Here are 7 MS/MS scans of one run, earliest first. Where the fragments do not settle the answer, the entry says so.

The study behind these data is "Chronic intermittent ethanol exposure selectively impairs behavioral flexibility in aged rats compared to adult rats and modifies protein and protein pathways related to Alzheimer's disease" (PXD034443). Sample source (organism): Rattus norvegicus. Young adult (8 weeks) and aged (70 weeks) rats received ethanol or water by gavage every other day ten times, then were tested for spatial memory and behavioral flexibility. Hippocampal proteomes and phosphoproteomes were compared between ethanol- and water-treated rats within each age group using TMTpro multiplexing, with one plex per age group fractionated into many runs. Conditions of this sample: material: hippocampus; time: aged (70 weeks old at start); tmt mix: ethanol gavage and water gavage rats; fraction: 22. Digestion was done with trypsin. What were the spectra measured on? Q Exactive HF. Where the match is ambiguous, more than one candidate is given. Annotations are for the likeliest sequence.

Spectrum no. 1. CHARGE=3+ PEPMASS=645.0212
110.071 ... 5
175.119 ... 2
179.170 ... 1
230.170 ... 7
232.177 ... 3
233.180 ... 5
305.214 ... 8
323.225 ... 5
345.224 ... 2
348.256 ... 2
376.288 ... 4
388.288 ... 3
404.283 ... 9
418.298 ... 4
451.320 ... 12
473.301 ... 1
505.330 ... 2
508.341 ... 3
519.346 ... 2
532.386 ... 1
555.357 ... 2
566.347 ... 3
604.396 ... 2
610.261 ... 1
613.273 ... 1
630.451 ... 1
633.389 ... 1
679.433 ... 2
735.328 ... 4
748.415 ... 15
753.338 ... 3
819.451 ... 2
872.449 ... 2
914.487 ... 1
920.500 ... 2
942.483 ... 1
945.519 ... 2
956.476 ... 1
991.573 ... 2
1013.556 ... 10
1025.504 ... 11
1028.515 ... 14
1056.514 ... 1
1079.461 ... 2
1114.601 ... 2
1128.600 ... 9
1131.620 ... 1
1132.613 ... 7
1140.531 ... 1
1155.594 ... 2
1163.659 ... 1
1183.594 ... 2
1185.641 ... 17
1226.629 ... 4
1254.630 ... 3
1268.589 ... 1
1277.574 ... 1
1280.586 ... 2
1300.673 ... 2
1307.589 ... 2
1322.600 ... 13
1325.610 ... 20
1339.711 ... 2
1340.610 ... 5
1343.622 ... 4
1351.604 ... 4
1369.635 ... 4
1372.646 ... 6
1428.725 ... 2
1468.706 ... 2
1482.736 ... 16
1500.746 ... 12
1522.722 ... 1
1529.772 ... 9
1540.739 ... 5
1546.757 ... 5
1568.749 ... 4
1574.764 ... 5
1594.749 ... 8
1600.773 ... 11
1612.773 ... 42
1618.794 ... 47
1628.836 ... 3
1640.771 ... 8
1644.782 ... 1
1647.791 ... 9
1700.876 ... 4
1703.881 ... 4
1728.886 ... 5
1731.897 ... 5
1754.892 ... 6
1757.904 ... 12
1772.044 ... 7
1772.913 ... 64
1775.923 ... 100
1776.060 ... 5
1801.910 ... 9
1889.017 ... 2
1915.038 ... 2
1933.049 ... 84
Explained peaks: none
Suggested sequence: none found

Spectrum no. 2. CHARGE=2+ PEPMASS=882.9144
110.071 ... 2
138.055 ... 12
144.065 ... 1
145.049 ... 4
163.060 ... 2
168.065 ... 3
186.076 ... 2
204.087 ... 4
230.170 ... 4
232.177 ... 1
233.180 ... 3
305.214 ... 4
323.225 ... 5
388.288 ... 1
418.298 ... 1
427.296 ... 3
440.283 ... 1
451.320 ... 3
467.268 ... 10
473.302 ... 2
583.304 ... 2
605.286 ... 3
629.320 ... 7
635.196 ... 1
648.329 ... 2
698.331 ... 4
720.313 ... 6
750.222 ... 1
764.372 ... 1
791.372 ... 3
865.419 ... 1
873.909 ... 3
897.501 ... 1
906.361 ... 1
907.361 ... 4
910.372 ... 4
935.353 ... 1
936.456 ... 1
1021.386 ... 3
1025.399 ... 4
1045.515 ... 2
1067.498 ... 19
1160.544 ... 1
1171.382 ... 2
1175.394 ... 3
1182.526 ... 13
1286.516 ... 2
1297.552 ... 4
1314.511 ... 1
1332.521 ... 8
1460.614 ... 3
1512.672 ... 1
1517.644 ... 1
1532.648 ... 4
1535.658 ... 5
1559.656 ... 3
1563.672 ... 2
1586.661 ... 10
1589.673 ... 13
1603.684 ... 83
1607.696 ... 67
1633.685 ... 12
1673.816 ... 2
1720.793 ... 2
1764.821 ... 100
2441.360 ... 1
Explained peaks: none
Suggested sequence: not identified

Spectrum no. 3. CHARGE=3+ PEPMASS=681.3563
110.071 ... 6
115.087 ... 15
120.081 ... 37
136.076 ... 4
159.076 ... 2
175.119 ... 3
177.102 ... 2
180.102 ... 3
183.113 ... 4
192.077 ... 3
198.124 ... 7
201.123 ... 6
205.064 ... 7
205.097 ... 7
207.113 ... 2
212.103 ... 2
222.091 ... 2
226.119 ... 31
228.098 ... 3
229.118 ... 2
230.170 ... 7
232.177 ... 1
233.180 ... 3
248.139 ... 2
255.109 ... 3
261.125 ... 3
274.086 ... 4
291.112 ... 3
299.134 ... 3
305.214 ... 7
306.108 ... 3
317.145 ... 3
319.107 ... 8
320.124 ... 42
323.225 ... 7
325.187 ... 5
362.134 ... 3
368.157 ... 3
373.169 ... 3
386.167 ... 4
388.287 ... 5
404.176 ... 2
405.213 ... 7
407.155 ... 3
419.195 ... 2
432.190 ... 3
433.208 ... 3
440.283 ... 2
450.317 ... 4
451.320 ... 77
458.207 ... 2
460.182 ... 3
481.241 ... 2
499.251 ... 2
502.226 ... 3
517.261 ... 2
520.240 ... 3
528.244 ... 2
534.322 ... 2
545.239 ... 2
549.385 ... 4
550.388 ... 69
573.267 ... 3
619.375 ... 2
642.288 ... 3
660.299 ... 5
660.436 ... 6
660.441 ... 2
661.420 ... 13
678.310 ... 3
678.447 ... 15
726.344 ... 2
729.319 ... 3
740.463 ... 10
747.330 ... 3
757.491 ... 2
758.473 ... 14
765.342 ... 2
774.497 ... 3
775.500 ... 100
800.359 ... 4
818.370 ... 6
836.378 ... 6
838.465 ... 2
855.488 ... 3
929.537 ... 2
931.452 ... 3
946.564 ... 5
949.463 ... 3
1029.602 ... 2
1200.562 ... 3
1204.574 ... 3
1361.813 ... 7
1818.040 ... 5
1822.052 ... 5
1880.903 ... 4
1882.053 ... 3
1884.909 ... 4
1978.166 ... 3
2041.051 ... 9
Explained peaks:
| m/z | ion |
|---|---|
| 451.320 | y_1 +K[TMTpro] |
| 550.388 | y_2 +V |
| 678.447 | y_3 +Q |
| 775.500 | y_4 +P |
| 946.564 | y_6 +GN |
| 205.097 | b_2 +FG |
| 320.124 | b_3 +D |
| 433.208 | b_4 +L |
| 520.240 | b_5 +S |
| 678.310 | b_7 +SA |
| 765.342 | b_8 +S |
| 836.378 | b_9 +A |
| 949.463 | b_10 +I |
| 660.436 | y_3-H2O |
| 661.420 | y_3-NH3 |
| 757.491 | y_4-H2O |
| 758.473 | y_4-NH3 |
| 929.537 | y_6-NH3 |
| 1029.602 | y_7-CH4SO |
| 502.226 | b_5-H2O |
| 660.299 | b_7-H2O |
| 747.330 | b_8-H2O |
| 818.370 | b_9-H2O |
| 931.452 | b_10-H2O |
| 177.102 | a_2 |
| 405.213 | a_4 |
| 159.076 | internal SA |
| 183.113 | internal LS-H2O |
| 198.124 | internal PQ-CO |
| 201.123 | internal LS |
| 205.064 | internal M[Oxidation]G |
| 212.103 | internal NP |
| 226.119 | internal PQ |
| 229.118 | internal DL |
| 261.125 | internal IM[Oxidation] |
| 317.145 | internal SASA |
| 319.107 | internal M[Oxidation]GN |
| 325.187 | internal PQV |
| 373.169 | internal GDLS |
| 419.195 | internal SAIM[Oxidation] |
| 432.190 | internal IM[Oxidation]GN |
| 120.081 | immonium F |
| 305.214 | tag ion |
Suggested sequence: FGDLSSASAIM[Oxidation]GNPQVK[TMTpro]
ID confidence: confident, 99%

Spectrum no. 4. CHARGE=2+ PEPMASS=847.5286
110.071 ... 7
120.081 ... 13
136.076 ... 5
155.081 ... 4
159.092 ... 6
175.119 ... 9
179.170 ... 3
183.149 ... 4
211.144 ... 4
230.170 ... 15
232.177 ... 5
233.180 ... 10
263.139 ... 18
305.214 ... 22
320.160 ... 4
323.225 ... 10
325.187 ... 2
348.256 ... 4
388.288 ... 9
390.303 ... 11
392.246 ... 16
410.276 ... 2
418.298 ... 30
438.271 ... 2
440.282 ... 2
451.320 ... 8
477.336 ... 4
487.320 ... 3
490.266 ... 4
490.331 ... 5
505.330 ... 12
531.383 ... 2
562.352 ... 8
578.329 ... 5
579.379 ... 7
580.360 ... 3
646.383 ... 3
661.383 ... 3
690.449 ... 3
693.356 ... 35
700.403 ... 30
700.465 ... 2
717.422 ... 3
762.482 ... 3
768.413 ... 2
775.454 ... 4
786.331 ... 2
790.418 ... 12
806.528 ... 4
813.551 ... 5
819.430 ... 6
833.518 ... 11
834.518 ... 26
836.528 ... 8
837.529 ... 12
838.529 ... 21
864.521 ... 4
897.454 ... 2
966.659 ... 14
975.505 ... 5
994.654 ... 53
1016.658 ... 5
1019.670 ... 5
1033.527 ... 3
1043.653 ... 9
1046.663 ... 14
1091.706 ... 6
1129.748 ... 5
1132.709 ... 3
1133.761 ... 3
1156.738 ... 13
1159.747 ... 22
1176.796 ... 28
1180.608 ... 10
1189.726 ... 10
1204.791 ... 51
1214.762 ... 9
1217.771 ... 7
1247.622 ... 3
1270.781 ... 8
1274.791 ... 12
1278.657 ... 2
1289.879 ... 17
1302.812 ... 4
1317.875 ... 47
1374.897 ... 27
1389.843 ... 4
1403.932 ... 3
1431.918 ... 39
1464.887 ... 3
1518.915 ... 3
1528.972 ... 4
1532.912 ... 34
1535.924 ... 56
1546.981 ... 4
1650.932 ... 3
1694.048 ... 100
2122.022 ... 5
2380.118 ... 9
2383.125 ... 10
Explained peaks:
| m/z | ion |
|---|---|
| 263.139 | y_2 +PF |
| 320.160 | y_3 +G |
| 490.266 | y_5 +LG |
| 700.403 | y_7 +PL |
| 1132.709 | y_8 +K[TMTpro] |
| 1189.726 | y_9 +G |
| 1302.812 | y_10 +I |
| 392.246 | b_1 +[TMTpro]-S |
| 505.330 | b_2 +I |
| 562.352 | b_3 +G |
| 994.654 | b_4 +K[TMTpro] |
| 1091.706 | b_5 +P |
| 1204.791 | b_6 +L |
| 1317.875 | b_7 +L |
| 1374.897 | b_8 +G |
| 1431.918 | b_9 +G |
| 1528.972 | b_10 +P |
| 487.320 | b_2-H2O |
| 477.336 | a_2 |
| 966.659 | a_4 |
| 1176.796 | a_6 |
| 1289.879 | a_7 |
| 1403.932 | a_9 |
| 838.529 | prec-H2O 2+ |
| 1694.048 | prec |
| 325.187 | internal LGGP |
| 438.271 | internal PLLGG |
| 700.465 | internal IGK[TMTpro]P |
| 120.081 | immonium F |
| 305.214 | tag ion |
Suggested sequence: [TMTpro]-SIGK[TMTpro]PLLGGPF
ID confidence: confident, 99%

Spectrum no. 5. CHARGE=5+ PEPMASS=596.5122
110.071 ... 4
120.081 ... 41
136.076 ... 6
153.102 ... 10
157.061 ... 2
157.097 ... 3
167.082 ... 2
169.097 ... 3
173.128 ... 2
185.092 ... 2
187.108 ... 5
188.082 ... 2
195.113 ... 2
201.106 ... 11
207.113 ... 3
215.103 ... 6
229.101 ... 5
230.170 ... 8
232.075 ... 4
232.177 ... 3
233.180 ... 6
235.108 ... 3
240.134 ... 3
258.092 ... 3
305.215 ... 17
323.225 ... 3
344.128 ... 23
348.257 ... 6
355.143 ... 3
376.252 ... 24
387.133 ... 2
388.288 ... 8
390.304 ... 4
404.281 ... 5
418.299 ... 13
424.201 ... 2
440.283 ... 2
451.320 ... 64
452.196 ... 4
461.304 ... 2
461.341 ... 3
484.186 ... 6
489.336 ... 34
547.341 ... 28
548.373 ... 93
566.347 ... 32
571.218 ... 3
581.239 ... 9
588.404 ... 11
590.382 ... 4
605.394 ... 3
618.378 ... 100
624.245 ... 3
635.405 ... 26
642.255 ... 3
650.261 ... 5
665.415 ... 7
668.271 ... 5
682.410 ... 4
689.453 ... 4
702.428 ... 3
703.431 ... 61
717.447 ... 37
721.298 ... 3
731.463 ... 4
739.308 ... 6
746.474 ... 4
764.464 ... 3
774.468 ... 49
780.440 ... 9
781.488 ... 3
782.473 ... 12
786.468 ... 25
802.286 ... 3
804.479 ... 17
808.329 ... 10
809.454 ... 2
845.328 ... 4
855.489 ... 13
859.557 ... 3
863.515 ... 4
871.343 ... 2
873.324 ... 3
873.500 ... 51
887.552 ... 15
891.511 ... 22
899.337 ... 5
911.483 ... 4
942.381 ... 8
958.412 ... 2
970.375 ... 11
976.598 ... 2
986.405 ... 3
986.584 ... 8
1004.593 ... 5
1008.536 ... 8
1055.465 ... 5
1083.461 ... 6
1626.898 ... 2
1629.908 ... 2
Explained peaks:
| m/z | ion |
|---|---|
| 451.320 | y_1 +K[TMTpro] |
| 566.347 | y_2 +D |
| 665.415 | y_3 +V |
| 780.440 | y_4 +D |
| 911.483 | y_5 +M |
| 1008.536 | y_6 +P |
| 376.252 | b_1 +[TMTpro]-A |
| 489.336 | b_2 +I |
| 588.404 | b_3 +V |
| 703.431 | b_4 +D |
| 774.468 | b_5 +A |
| 887.552 | b_6 +L |
| 348.257 | a_1 |
| 461.341 | a_2 |
| 746.474 | a_5 |
| 859.557 | a_6 |
| 344.128 | internal PMD |
| 355.143 | internal PPC[Carbamidomethyl] |
| 387.133 | internal PC[Carbamidomethyl]E |
| 452.196 | internal PPPC[Carbamidomethyl] |
| 484.186 | internal PPC[Carbamidomethyl]E |
| 571.218 | internal PPC[Carbamidomethyl]ES |
| 581.239 | internal PPPC[Carbamidomethyl]E |
| 642.255 | internal PPC[Carbamidomethyl]ESA |
| 668.271 | internal PPPC[Carbamidomethyl]ES |
| 305.215 | tag ion |
Suggested sequence: [TMTpro]-AIVDALPPPC[Carbamidomethyl]ESAC[Carbamidomethyl]ALPMDVDK[TMTpro] selected as M+1
ID confidence: confident, 99%

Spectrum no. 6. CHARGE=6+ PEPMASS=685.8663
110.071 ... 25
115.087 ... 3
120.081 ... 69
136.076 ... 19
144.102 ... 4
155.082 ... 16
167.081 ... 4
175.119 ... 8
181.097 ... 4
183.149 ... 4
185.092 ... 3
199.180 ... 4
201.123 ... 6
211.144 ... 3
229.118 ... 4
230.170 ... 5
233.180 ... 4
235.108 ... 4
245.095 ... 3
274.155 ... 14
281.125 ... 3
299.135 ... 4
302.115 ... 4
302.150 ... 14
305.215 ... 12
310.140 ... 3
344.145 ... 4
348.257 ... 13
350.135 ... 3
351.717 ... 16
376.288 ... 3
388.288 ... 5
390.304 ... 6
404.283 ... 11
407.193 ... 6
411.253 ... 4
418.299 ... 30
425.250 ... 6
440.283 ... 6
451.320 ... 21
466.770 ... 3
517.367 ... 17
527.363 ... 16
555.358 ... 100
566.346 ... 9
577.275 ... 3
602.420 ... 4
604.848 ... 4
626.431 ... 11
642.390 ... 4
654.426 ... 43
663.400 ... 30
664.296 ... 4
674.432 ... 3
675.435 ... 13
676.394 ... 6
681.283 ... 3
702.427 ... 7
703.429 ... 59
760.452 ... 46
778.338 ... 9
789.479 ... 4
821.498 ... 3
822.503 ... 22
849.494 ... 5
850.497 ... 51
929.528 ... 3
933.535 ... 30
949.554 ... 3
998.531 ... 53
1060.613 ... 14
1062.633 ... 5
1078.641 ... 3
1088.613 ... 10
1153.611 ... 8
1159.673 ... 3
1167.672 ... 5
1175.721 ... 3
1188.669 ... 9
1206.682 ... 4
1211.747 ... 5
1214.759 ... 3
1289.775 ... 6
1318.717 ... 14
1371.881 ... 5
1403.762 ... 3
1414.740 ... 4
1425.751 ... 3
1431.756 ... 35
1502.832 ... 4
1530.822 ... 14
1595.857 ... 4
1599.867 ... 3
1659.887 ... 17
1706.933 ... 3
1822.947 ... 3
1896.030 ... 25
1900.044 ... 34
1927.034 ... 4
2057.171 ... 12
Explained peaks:
| m/z | ion |
|---|---|
| 451.320 | y_1 +K[TMTpro] |
| 566.346 | y_2 +D |
| 663.400 | y_3 +P |
| 760.452 | y_4 +P |
| 404.283 | b_1 +[TMTpro]-V |
| 517.367 | b_2 +L |
| 654.426 | b_3 +H |
| 1060.613 | b_7 |
| 1188.669 | b_8 +Q |
| 1431.756 | b_10 +EN |
| 1530.822 | b_11 +V |
| 1414.740 | b_10-NH3 |
| 376.288 | a_1 |
| 626.431 | a_3 |
| 1403.762 | a_10 |
| 1502.832 | a_11 |
| 281.125 | internal PSN-H2O |
| 299.135 | internal PSN |
| 310.140 | internal PPD |
| 344.145 | internal DLD |
| 350.135 | internal YAD |
| 407.193 | internal PPPD |
| 664.296 | internal PPPDQE |
| 681.283 | internal PPDQEN |
| 110.071 | immonium H |
| 120.081 | immonium F |
| 136.076 | immonium Y |
| 305.215 | tag ion |
Suggested sequence: [TMTpro]-VLHPPPDQENVQYADLDFEAILLQPSNPPDK[TMTpro] selected as M+2
ID confidence: probable, 90%

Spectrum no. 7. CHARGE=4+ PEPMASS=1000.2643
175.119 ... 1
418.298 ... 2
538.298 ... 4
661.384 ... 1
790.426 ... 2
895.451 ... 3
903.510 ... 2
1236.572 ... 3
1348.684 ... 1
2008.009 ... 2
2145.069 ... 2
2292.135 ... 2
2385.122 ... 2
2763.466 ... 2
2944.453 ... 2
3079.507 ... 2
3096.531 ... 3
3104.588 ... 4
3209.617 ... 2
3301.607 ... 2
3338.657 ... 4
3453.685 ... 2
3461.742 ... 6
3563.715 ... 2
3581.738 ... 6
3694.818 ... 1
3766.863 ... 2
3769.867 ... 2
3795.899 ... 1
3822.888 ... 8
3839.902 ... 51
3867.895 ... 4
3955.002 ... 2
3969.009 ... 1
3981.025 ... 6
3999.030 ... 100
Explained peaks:
| m/z | ion |
|---|---|
| 175.119 | y_1 +R |
| 538.298 | y_4 +LYS |
| 895.451 | y_7 +LED |
| 2385.122 | y_21 |
| 418.298 | b_1 +[TMTpro]-I |
| 661.384 | b_3 +QD |
| 790.426 | b_4 +E |
| 903.510 | b_5 +I |
| 3563.715 | y_32-NH3 |
Suggested sequence: [TMTpro]-IQDEIPALSVSRPQTGLSFLGPEPEDLEDLYSR and a sodium ion in place of a proton (+21.982 Da), position not fixed by the fragments
ID confidence: possible, 40%
Close rivals: another sequence or form - possible, 60%